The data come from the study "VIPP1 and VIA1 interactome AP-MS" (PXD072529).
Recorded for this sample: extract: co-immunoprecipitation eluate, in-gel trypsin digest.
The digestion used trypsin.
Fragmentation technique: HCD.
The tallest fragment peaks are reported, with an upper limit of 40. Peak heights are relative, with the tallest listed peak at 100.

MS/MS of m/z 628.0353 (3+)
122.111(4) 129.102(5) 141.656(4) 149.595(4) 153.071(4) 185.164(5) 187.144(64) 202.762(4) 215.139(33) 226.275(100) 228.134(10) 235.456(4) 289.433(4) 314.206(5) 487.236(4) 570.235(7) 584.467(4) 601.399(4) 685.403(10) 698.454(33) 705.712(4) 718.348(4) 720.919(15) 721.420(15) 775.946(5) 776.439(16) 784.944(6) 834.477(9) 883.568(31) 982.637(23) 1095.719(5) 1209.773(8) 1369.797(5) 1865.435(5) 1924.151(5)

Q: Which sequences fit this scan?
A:
1) TLVQAC[+57.0215]NLVGKPVLLTR [secure, 99%]

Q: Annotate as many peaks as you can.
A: 187.144 = a_2, 215.139 = b_2, 698.454 = y_6, 883.568 = y_8, 982.637 = y_9, 776.439 = y_14-17^2, 721.420 = y_13^2+i, 720.919 = y_13^2, 228.134 = VQ internal, 685.403 = y_12^2, 834.477 = y_15^2, 1209.773 = y_11, 784.944 = y_14^2, 1095.719 = y_10, 1369.797 = y_12, 775.946 = y_14-18^2, 314.206 = b_3, 601.399 = y_5

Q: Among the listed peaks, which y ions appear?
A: y5, y6, y8, y9, y10, y11, y12, y13, y14 and y15.

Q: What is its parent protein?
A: Pyruvate kinase (CHLRE_06g280950v5, A0A2K3DPM5, Chlamydomonas reinhardtii), residues 312 to 328.